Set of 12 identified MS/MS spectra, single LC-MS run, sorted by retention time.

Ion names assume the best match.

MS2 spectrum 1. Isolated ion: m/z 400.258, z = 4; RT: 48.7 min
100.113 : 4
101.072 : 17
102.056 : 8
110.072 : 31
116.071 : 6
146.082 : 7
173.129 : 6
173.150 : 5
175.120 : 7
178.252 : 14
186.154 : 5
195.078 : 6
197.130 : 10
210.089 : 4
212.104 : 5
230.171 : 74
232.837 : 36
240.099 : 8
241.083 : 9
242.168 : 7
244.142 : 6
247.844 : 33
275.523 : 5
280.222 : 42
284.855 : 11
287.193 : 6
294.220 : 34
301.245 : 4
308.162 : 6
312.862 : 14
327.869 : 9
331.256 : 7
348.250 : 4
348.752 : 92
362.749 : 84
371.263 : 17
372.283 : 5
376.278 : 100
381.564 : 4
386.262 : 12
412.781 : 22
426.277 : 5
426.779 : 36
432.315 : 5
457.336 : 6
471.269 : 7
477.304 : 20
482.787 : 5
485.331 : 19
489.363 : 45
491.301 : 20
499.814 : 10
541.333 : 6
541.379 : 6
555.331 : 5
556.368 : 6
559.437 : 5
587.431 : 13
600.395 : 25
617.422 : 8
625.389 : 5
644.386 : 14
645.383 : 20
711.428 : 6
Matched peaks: 376.278 y1, 489.363 y2, 617.422 y3, 587.431 b1, 294.220 b1²⁺, 362.749 b2²⁺, 242.168 b2³⁺, 426.779 b3²⁺, 284.855 b3³⁺, 491.301 b4²⁺, 327.869 b4³⁺, 555.331 b5²⁺, 600.395 y3-NH3, 482.787 b4-NH3²⁺, 559.437 a1, 101.072 Q immonium, 102.056 E immonium, 110.072 H immonium, 230.171 cleaved tag
Rank 1: [TMT6plex]-K[TMT6plex]HQEQLK[TMT6plex] (98%)
Modifications: a TMT 6/10/11-plex tag on the N-terminus, a TMT 6/10/11-plex tag on K1 and a TMT 6/10/11-plex tag on K7; Monoisotopic mass: 1596.9920 Da; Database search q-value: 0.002; Order not shown by the fragments: none

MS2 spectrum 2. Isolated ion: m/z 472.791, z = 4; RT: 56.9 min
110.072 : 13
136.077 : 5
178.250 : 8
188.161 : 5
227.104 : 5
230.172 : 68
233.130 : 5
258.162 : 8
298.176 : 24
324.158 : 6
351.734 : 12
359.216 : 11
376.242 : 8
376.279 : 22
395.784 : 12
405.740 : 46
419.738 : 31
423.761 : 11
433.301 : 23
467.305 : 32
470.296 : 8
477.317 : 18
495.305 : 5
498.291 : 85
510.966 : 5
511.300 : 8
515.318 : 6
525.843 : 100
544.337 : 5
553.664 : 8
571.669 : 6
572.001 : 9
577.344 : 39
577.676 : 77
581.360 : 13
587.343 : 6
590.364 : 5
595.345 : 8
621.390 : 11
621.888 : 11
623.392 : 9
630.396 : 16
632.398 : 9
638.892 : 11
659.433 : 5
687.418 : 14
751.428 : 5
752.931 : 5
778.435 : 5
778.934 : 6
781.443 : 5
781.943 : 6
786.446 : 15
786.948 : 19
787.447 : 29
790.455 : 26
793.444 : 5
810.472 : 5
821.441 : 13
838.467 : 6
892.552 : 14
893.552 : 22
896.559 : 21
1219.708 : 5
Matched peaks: 376.279 y1, 433.301 y2, 395.784 y3²⁺, 477.317 y4²⁺, 525.843 y5²⁺, 590.364 y6²⁺, 638.892 y7²⁺, 687.418 y8²⁺, 359.216 b1, 515.318 b2, 258.162 b2²⁺, 838.467 b5, 419.738 b5²⁺, 581.360 y6-H2O²⁺, 498.291 b2-NH3, 595.345 b3-NH3, 298.176 b3-NH3²⁺, 821.441 b5-NH3, 810.472 a5, 324.158 internal PPE, 136.077 Y immonium, 230.172 cleaved tag
Rank 1: [TMT6plex]-ERPPEPYK[TMT6plex]GK[TMT6plex] (99%)
Modifications: a TMT 6/10/11-plex tag on the N-terminus, a TMT 6/10/11-plex tag on K8 and a TMT 6/10/11-plex tag on K10; Monoisotopic mass: 1887.1187 Da; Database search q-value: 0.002; Order not shown by the fragments: none

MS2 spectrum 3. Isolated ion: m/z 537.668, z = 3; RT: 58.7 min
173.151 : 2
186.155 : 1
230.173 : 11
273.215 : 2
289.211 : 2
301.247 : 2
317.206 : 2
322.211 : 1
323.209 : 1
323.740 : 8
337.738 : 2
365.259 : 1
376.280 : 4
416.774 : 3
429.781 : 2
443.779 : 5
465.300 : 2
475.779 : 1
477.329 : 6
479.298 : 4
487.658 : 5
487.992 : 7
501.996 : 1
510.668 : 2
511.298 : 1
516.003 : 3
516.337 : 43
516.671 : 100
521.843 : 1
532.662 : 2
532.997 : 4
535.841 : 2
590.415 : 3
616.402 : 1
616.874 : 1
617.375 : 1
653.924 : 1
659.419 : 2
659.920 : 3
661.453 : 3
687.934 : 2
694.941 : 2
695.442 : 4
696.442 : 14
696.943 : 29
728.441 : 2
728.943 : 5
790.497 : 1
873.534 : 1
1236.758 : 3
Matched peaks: 376.280 y1, 477.329 y2, 590.415 y3, 661.453 y4, 790.497 y5, 317.206 b1, 337.738 b2²⁺, 475.779 b4²⁺, 511.298 b5²⁺, 873.534 y6-CH4SO, 289.211 a1, 516.337 prec-CH4SO³⁺, 230.173 cleaved tag
Rank 1: [TMT6plex]-SK[TMT6plex]M[Oxidation]EAITK[TMT6plex] (90%)
Modifications: a TMT 6/10/11-plex tag on the N-terminus, a TMT 6/10/11-plex tag on K2, oxidation on M3 and a TMT 6/10/11-plex tag on K8; Monoisotopic mass: 1609.9682 Da; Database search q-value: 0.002; Order not shown by the fragments: none

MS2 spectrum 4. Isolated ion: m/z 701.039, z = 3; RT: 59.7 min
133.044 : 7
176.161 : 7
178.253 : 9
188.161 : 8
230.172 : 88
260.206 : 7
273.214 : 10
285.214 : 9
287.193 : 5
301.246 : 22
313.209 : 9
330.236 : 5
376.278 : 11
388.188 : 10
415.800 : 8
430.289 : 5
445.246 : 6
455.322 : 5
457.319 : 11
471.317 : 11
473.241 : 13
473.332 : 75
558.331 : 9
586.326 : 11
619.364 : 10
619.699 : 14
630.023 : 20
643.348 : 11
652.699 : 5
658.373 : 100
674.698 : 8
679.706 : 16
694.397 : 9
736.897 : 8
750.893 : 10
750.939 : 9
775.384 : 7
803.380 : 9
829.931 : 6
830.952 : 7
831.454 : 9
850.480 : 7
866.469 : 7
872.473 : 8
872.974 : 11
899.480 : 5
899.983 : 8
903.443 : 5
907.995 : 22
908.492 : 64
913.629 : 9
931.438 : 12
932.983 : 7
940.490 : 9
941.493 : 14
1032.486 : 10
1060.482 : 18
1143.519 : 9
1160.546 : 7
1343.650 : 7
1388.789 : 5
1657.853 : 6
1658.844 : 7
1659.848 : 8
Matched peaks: 376.278 y1, 473.332 y2, 415.800 y3²⁺, 455.322 y2-H2O, 913.629 y4-CH4SO, 473.241 b2-CH4SO, 586.326 b3-CH4SO, 643.348 b4-CH4SO, 931.438 b6-CH4SO, 1060.482 b7-CH4SO, 679.706 prec-CH4SO³⁺, 133.044 C(cam) immonium, 230.172 cleaved tag
Rank 1: [TMT6plex]-M[Oxidation]C[Carbamidomethyl]LGC[Carbamidomethyl]QEM[Oxidation]K[TMT6plex]PK[TMT6plex] (90%)
Modifications: a TMT 6/10/11-plex tag on the N-terminus, oxidation on M1, carbamidomethylation on C2, carbamidomethylation on C5, oxidation on M8, a TMT 6/10/11-plex tag on K9 and a TMT 6/10/11-plex tag on K11; Monoisotopic mass: 2100.0808 Da; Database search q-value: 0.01; Order not shown by the fragments: M1-M8

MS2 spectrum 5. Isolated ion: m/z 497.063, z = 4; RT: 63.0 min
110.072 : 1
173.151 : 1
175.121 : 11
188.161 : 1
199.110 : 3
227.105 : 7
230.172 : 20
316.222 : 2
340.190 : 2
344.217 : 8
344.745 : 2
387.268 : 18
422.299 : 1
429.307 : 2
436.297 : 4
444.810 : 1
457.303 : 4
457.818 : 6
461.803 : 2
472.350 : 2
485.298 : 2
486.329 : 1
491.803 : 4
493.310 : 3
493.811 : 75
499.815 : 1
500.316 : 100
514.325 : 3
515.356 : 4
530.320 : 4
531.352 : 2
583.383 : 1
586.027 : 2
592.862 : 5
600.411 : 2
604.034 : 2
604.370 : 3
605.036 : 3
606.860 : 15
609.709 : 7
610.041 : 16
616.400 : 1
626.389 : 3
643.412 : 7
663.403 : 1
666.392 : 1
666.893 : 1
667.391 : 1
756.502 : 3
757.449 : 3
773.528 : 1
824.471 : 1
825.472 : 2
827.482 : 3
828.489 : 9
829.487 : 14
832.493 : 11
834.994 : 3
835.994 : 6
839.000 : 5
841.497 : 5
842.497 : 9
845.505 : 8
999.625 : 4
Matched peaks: 175.121 y1, 773.528 y4, 387.268 y4²⁺, 999.625 y6, 500.316 y6²⁺, 344.217 b1, 457.303 b2, 514.325 b3, 436.297 b4²⁺, 493.811 b5²⁺, 606.860 b7²⁺, 663.403 b8²⁺, 515.356 y2-NH3, 643.412 y3-NH3, 756.502 y4-NH3, 491.803 y6-NH3²⁺, 485.298 b5-NH3²⁺, 316.222 a1, 429.307 a2, 486.329 a3, 199.110 internal PE-CO, 227.105 internal PE, 340.190 internal PEI, 530.320 internal GK[TMT6plex]D, 230.172 cleaved tag
Rank 1: [TMT6plex]-NLGK[TMT6plex]DPEIQK[TMT6plex]R (99%)
Modifications: a TMT 6/10/11-plex tag on the N-terminus, a TMT 6/10/11-plex tag on K4 and a TMT 6/10/11-plex tag on K10; Monoisotopic mass: 1984.2038 Da; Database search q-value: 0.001; Order not shown by the fragments: P6-E7, Q9-K10

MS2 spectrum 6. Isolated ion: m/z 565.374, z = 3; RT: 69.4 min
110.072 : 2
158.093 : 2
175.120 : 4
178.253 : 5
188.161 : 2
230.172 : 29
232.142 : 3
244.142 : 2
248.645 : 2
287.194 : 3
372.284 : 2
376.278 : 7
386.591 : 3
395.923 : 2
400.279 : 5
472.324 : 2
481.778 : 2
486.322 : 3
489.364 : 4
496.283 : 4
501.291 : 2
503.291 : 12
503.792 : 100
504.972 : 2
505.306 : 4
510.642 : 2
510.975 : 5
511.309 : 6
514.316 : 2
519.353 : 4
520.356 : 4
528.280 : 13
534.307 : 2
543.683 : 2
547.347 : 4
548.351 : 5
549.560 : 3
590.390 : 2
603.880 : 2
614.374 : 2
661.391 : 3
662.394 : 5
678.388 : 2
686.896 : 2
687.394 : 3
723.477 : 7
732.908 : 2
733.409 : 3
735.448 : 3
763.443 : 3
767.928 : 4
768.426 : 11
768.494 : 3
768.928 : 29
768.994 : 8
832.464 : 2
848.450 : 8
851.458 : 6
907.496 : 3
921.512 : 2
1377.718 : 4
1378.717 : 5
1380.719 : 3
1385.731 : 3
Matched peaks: 376.278 y1, 489.364 y2, 723.477 y4, 501.291 b3, 614.374 b4, 486.322 b5²⁺, 110.072 H immonium, 230.172 cleaved tag
Rank 1: [TMT6plex]-AAELK[TMT6plex]PHLK[TMT6plex] (90%)
Modifications: a TMT 6/10/11-plex tag on the N-terminus, a TMT 6/10/11-plex tag on K5 and a TMT 6/10/11-plex tag on K9; Monoisotopic mass: 1693.0859 Da; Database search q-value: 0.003; Order not shown by the fragments: A1-E3, P6-H7

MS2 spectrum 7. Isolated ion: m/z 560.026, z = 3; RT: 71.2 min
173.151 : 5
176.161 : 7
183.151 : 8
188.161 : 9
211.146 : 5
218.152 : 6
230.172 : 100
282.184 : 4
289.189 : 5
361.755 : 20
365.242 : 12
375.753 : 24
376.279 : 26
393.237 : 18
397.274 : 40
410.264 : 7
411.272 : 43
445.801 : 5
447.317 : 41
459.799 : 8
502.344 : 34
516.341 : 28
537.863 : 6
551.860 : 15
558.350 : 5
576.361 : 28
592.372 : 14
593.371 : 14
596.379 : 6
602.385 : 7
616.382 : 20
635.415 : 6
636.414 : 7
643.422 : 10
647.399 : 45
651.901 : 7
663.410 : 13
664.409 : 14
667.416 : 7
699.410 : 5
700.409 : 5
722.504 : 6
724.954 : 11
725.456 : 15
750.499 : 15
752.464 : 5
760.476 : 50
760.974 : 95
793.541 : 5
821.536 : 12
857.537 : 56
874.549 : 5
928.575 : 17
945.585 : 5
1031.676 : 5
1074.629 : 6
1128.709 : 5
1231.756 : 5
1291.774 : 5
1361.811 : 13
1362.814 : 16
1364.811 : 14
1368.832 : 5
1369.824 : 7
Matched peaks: 376.279 y1, 447.317 y2, 576.361 y3, 647.399 y4, 857.537 y6, 928.575 y7, 643.422 y8²⁺, 393.237 b1, 750.499 b2, 375.753 b2²⁺, 821.536 b3, 411.272 b3²⁺, 459.799 b4²⁺, 1031.676 b5, 516.341 b5²⁺, 551.860 b6²⁺, 1231.756 b7, 616.382 b7²⁺, 651.901 b8²⁺, 558.350 y3-H2O, 365.242 a1, 722.504 a2, 793.541 a3, 183.151 internal PL-CO, 211.146 internal PL, 282.184 internal APL, 230.172 cleaved tag
Rank 1: [TMT6plex]-YK[TMT6plex]APLAEAK[TMT6plex] (99%)
Modifications: a TMT 6/10/11-plex tag on the N-terminus, a TMT 6/10/11-plex tag on K2 and a TMT 6/10/11-plex tag on K9; Monoisotopic mass: 1677.0434 Da; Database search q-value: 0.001; Order not shown by the fragments: none

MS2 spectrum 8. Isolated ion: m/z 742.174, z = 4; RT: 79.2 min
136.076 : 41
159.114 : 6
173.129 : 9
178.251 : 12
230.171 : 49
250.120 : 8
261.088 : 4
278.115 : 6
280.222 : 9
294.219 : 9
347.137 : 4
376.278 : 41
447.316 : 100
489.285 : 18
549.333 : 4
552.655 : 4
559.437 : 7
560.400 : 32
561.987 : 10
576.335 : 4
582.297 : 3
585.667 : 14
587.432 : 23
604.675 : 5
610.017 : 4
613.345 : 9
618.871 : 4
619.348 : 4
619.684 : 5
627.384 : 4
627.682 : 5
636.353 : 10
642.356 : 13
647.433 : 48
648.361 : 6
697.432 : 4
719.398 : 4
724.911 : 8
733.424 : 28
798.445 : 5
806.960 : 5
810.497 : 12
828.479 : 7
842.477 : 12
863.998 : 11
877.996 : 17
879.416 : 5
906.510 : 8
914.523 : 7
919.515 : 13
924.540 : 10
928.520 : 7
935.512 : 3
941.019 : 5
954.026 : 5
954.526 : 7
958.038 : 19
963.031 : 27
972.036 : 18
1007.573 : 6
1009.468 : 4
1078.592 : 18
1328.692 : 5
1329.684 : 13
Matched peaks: 376.278 y1, 447.316 y2, 560.400 y3, 647.433 y4, 810.497 y5, 924.540 y6, 587.432 b1, 294.219 b1²⁺, 549.333 b5²⁺, 627.384 b6²⁺, 733.424 b8²⁺, 489.285 b8³⁺, 806.960 b9²⁺, 842.477 b10²⁺, 561.987 b10³⁺, 877.996 b11²⁺, 585.667 b11³⁺, 928.520 b12²⁺, 619.348 b12³⁺, 972.036 b13²⁺, 648.361 b13³⁺, 1078.592 b15²⁺, 719.398 b15³⁺, 618.871 b6-NH3²⁺, 724.911 b8-NH3²⁺, 798.445 b9-NH3²⁺, 919.515 b12-H2O²⁺, 963.031 b13-H2O²⁺, 559.437 a1, 250.120 internal NY-CO, 278.115 internal NY, 136.076 Y immonium, 230.171 cleaved tag, 619.684 b12³⁺ 13C
Rank 1: [TMT6plex]-K[TMT6plex]PFHERPDFAATSVNYSIAK[TMT6plex] (99%)
Modifications: a TMT 6/10/11-plex tag on the N-terminus, a TMT 6/10/11-plex tag on K1 and a TMT 6/10/11-plex tag on K20; Monoisotopic mass: 2964.6430 Da; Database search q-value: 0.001; Order not shown by the fragments: P2-E5, P7-D8

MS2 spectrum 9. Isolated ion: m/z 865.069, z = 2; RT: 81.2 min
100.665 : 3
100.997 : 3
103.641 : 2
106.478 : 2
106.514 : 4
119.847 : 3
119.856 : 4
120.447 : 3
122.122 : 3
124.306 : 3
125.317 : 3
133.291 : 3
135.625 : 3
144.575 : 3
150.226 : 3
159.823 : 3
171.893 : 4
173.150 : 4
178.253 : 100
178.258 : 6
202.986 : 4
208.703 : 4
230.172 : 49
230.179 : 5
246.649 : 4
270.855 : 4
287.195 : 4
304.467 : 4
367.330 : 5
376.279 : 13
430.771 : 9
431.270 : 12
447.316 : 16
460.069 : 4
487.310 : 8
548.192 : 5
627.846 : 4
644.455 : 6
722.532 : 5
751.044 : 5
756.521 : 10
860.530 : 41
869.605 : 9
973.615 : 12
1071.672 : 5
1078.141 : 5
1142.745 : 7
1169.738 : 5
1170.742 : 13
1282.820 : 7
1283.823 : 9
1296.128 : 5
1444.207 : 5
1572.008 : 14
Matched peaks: 376.279 y1, 447.316 y2, 756.521 y5, 869.605 y6, 287.195 b1, 644.455 b2, 860.530 b4, 973.615 b5, 487.310 b5²⁺, 1169.738 b7, 1282.820 b8, 230.172 cleaved tag, 1283.823 b8 13C
Rank 1: [TMT6plex]-GK[TMT6plex]TDLPVIAK[TMT6plex] (99%)
Modifications: a TMT 6/10/11-plex tag on the N-terminus, a TMT 6/10/11-plex tag on K2 and a TMT 6/10/11-plex tag on K10; Monoisotopic mass: 1728.1118 Da; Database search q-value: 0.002; Order not shown by the fragments: T3-D4, P6-V7

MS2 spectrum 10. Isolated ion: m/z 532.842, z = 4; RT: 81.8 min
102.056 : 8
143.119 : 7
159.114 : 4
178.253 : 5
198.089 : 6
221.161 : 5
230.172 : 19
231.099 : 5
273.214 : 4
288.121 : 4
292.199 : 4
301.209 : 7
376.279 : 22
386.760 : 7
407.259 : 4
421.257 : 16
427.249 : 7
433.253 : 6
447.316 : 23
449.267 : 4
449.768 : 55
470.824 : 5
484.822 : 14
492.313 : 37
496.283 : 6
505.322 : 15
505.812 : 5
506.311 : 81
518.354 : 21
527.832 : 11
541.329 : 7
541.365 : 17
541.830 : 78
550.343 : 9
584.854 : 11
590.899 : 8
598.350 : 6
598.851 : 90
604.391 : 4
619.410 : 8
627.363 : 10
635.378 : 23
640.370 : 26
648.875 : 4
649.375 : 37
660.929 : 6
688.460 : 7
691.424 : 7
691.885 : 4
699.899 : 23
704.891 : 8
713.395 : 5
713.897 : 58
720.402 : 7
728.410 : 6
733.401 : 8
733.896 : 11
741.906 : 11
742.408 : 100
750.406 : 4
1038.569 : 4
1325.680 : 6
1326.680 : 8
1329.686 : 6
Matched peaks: 376.279 y1, 505.322 y2, 604.391 y3, 691.424 y4, 386.760 b3²⁺, 484.822 b5²⁺, 541.365 b6²⁺, 590.899 b7²⁺, 619.410 b8²⁺, 660.929 b9-H2O²⁺, 102.056 E immonium, 230.172 cleaved tag
Rank 1: [TMT6plex]-K[TMT6plex]GQPVLVGTVSVEK[TMT6plex] (90%)
Modifications: a TMT 6/10/11-plex tag on the N-terminus, a TMT 6/10/11-plex tag on K1 and a TMT 6/10/11-plex tag on K14; Monoisotopic mass: 2127.3236 Da; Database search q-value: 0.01; Order not shown by the fragments: K1-Q3, P4-V5, T9-V10

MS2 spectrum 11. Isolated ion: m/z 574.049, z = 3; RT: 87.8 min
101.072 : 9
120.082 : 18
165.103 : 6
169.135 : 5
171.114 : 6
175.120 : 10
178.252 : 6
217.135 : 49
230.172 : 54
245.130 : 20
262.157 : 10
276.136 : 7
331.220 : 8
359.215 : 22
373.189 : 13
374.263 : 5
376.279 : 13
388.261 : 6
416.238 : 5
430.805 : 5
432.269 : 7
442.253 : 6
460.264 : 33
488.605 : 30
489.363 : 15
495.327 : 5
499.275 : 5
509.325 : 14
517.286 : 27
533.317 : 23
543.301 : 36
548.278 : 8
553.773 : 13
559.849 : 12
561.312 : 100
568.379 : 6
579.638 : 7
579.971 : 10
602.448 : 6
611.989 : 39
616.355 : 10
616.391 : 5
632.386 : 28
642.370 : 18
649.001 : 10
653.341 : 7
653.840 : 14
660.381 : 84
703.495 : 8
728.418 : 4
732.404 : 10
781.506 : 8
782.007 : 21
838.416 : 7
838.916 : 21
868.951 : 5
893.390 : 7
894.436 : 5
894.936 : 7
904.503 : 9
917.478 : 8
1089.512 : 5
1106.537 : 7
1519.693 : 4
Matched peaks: 376.279 y1, 489.363 y2, 602.448 y3, 703.495 y4, 388.261 b3²⁺, 509.325 b5²⁺, 559.849 b6²⁺, 616.391 b7²⁺, 230.172 cleaved tag
Rank 1: [TMT6plex]-K[TMT6plex]STLETILK[TMT6plex] (90%)
Modifications: a TMT 6/10/11-plex tag on the N-terminus, a TMT 6/10/11-plex tag on K1 and a TMT 6/10/11-plex tag on K9; Monoisotopic mass: 1719.1115 Da; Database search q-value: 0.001; Order not shown by the fragments: K1-T3, L4-E5

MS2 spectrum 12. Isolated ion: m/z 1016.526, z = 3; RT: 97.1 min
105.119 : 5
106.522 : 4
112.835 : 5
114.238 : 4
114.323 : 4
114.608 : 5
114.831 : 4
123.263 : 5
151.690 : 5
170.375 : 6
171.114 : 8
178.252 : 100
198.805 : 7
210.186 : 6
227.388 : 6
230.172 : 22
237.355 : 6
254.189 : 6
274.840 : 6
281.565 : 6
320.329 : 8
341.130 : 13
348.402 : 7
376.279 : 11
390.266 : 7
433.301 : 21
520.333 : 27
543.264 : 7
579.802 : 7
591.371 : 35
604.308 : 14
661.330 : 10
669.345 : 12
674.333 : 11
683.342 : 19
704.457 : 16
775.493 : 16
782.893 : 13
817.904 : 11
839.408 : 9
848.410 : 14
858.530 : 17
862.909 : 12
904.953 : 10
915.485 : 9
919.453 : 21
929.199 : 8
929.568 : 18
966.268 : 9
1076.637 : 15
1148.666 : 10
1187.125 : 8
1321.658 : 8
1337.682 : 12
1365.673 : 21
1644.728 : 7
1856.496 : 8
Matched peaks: 376.279 y1, 433.301 y2, 520.333 y3, 591.371 y4, 704.457 y5, 775.493 y6, 604.308 b6²⁺, 1365.673 b8, 683.342 b8²⁺, 858.530 y7-CH4SO, 929.568 y8-CH4SO, 1076.637 y9-CH4SO, 674.333 b8-H2O²⁺, 1337.682 a8, 543.264 internal PTC[Carbamidomethyl]LA, 230.172 cleaved tag
Rank 1: [TMT6plex]-K[TMT6plex]NC[Carbamidomethyl]GEC[Carbamidomethyl]GTPTC[Carbamidomethyl]LAFAM[Oxidation]ALASGK[TMT6plex] (90%)
Modifications: a TMT 6/10/11-plex tag on the N-terminus, a TMT 6/10/11-plex tag on K1, carbamidomethylation on C3, carbamidomethylation on C6, carbamidomethylation on C11, oxidation on M16 and a TMT 6/10/11-plex tag on K22; Monoisotopic mass: 3046.5317 Da; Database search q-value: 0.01; Order not shown by the fragments: K1-C6, G7-T8, P9-M16

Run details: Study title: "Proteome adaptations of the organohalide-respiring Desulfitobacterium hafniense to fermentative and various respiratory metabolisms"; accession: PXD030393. Origin (species): Desulfitobacterium hafniense DCB-2. Conditions of this sample: strain: DCB-2; material: cells; extract: OFF-Gel peptide fraction; fraction: 11. Digestion of the proteins employed trypsin. Precursors were fragmented using HCD; instrument: Orbitrap Fusion Lumos.